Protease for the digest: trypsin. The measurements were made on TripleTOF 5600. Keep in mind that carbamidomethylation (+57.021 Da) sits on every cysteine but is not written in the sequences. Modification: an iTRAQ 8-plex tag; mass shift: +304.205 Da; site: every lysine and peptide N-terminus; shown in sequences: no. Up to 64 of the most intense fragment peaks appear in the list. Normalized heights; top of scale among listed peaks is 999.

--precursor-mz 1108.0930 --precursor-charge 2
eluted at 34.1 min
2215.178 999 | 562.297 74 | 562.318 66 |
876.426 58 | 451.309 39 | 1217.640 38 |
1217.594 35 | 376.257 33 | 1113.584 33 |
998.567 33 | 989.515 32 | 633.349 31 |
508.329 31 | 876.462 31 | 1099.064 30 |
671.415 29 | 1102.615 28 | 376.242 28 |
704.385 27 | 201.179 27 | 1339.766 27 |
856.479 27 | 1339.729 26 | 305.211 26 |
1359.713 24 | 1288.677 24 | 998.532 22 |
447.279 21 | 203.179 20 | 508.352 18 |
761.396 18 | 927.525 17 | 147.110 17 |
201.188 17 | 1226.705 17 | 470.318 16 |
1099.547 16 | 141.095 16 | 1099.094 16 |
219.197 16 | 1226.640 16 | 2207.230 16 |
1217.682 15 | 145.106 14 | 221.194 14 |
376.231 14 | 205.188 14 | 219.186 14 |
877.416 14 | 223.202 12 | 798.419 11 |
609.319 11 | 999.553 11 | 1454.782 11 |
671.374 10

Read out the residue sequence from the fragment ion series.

For the precursor at m/z 1108.0930 in charge state 2+, the neutral mass is 2214.171 Da.

Here is the y series, read from the C-terminus and starting from water plus a proton (19.018):
y1 451.309: +432.291 = K(+304.21)
y? 856.479: +405.170 = a stretch of undetermined residues
y? 927.525: +71.046 = A
y? 998.567: +71.042 = A
y? 1113.584: +115.017 = D
y? 1339.766: +226.182 = tentatively L/I + L/I
y? 1454.782: +115.016 = D
Last y ion to MH+: 760.40 = a stretch of undetermined residues

Reading from the N-terminal end, the b series starts at a proton (1.007):
b1 376.257: +375.250 = A with the terminal +304.21
b2 447.279: +71.022 = A
b3 562.318: +115.039 = D
b4 633.349: +71.031 = A
b5 704.385: +71.036 = A
b6 761.396: +57.011 = G
b7 876.426: +115.030 = D
b8 989.515: +113.089 = L/I
b9 1102.615: +113.100 = L/I
b10 1217.640: +115.025 = D
b11 1288.677: +71.037 = A
b12 1359.713: +71.036 = A

These singly charged ions give only part of the sequence: AADAAGDLLDAA<gap 405.170>K. L is written for L/I.

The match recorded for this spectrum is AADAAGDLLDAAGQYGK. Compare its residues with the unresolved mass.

Gap 405.170 -> GQYG (405.165)
Its calculated mass is 2214.174 Da, and the precursor gives 2214.171.

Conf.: very strong, 99%
Labelled peaks: y1 = 451.309, y3 = 671.415, y5 = 856.479, y6 = 927.525, y7 = 998.567, y8 = 1113.584, y10 = 1339.766, y11 = 1454.782, b1 = 376.257, b2 = 447.279, b3 = 562.318, b4 = 633.349, b5 = 704.385, b6 = 761.396, b7 = 876.426, b8 = 989.515, b9 = 1102.615, b10 = 1217.640, b11 = 1288.677, b12 = 1359.713, p-H2O(2+) = 1099.094, p = 2215.178